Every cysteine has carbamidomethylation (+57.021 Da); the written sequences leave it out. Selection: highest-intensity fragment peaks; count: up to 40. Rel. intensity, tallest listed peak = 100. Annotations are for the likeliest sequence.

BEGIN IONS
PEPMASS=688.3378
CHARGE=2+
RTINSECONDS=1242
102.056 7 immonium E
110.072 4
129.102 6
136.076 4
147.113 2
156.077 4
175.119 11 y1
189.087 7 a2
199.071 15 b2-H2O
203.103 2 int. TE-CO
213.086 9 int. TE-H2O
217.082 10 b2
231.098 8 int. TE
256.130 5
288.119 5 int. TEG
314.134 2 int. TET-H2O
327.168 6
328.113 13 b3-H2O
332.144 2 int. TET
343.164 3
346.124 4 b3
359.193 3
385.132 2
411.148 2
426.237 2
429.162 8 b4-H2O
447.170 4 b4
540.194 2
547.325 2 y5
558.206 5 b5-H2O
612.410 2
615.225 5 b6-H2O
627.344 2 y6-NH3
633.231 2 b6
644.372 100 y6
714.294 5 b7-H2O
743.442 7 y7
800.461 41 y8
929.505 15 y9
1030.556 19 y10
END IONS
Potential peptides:
1. DTETEGVPSTAIR, firm
PTMs: none
Matched intensity: 87%
Bond coverage: 8 of 12
Protein's organism: Homo sapiens
Neutral mass: 1374.661 Da

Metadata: Sample source (organism): Homo sapiens. Sample details: run type: fraction series; strain: Hep3B; material: cells; health: hepatocellular carcinoma; method: Q Exactive, data-dependent LC-MS/MS; fraction: fraction 16. Fragmentation | HCD.